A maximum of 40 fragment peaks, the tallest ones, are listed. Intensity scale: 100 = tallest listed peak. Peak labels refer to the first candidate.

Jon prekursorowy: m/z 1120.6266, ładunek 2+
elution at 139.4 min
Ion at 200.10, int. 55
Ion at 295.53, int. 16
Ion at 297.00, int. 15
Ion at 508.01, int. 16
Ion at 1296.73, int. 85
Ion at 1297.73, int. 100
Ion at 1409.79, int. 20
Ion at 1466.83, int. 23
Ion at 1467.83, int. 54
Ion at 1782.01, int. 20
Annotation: 200.10: b2 | 1296.73: y11 | 1297.73: y11 isotope | 1409.79: y12 | 1466.83: y13
Proposed sequence: AQLFASGVGLPWALEAQQLLK
Assignment confidence: 0.60
Next best: nothing close

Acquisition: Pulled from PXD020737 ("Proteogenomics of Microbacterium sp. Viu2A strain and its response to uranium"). organism=Microbacterium sp. Experimental condition: strain: Viu2A. The protein sample was treated with trypsin for digestion. Acquisition instrument: Q Exactive HF.